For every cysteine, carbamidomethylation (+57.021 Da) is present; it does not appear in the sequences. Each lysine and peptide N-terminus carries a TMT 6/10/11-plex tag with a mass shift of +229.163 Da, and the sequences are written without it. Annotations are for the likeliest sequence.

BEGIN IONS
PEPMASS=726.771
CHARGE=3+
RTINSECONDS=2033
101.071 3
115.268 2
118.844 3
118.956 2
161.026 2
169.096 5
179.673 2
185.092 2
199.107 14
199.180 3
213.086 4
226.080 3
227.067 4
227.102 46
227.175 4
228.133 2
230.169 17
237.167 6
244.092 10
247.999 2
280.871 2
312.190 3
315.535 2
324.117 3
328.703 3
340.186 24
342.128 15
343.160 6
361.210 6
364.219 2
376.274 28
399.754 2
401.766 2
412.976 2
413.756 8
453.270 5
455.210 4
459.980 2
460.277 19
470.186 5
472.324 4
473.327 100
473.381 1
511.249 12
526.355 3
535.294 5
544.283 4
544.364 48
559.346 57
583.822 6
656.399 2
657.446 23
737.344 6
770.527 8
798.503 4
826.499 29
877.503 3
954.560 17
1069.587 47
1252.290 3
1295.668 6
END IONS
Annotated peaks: Imm-Q (101.071), internal PA (169.096), internal DP-CO (185.092), internal PE-CO (199.107), internal LL-CO (199.180), internal DP (213.086), internal PE (227.102), internal LL (227.175), internal VQ (228.133), cleaved tag (230.169), y2^2+ (237.167), internal QD (244.092), internal DPE-H2O (324.117), internal PEL (340.186), internal DPE (342.128), internal VQD (343.160), b1 (361.210), y1 (376.274), internal PELL (453.270), internal DPEL (455.210), b2 (460.277), internal QDPE (470.186), y2 (473.327), internal PAVQD (511.249), y3-H2O (526.355), y3 (544.364), b3 (559.346), b4 (656.399), y4 (657.446), y5 (770.527), a6 (798.503), b6 (826.499), b7 (954.560), b8 (1069.587)
Leading candidate: MVVPAVQDPELLIAPK (prob. 99%)
Modifications: only the fixed ones
Elemental formula: C95[13C]8H174N20[15N]2O26S
Monoisotopic mass: 2177.2899 Da
Explained intensity: 87%
Bond coverage: 12 of 15
Protein's organism: Gallus gallus
Measured neutral mass: 2177.291 Da

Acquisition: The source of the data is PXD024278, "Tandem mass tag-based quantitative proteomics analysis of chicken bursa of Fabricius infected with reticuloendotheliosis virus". The sample was taken from Gallus gallus. Sample conditions: strain: specific-pathogen-free chicken; material: bursa of Fabricius; fraction: 5. Proteolysis was carried out with trypsin. Spectra from Q Exactive Plus, fragmentation method HCD.